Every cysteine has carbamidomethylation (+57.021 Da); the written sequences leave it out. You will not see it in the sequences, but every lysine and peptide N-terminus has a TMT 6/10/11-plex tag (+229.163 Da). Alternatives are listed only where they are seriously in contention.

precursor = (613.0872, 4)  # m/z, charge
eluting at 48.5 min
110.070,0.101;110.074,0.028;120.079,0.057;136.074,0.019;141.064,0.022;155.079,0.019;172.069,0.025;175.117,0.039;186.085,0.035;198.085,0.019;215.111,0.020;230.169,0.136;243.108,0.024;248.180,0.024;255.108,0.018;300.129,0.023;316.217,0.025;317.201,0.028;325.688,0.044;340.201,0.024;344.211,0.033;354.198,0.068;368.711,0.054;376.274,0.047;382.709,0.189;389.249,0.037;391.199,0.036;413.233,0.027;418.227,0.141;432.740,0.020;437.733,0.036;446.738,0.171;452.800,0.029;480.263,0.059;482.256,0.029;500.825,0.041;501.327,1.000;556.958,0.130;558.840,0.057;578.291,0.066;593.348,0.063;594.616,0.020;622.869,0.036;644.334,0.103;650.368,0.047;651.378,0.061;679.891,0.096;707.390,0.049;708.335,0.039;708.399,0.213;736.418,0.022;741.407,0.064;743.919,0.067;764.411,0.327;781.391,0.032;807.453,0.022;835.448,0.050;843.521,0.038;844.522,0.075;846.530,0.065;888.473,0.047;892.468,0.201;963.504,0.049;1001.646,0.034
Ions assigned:
376.274	y1
452.800	y4^2
1001.646	y5
501.327	y5^2
558.840	y6^2
622.869	y8^2
651.378	y9^2
679.891	y10^2
708.399	y11^2
743.919	y12^2
317.201	b1
480.263	b2
593.348	b3
650.368	b4
707.390	b5
764.411	b6
835.448	b7
892.468	b8
963.504	b9
736.418	a6
807.453	a7
155.079	internal PG
172.069	internal GN
186.085	internal GGA
243.108	internal GGGA
136.074	Y immonium
230.169	intact tag
Hits:
#1 SYLGGGAGAAGGGGADPGNKK (0.99)
Elemental formula: C97[13C]12H176N27[15N]3O33
Monoisotopic mass: 2448.3330 Da
Precursor mass error: -5.4 ppm
Cleavages seen: 17 of 20
Protein: Transcriptional repressor protein YY1 (Yy1, Q00899)
Position in protein: 184-204
Precursor neutral mass: 2448.320 Da
Residues whose order the peaks leave open: G14-A15, G18-K20

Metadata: Species: Mus musculus. Experimental condition: material: CD4+ T cell blasts; extract: streptavidin affinity purification; mixed: p110δ-AviTag vs control pull-down, unstimulated vs TCR-stimulated. The enzyme used for digestion was trypsin. Instrument = Q Exactive Plus; fragmentation = HCD.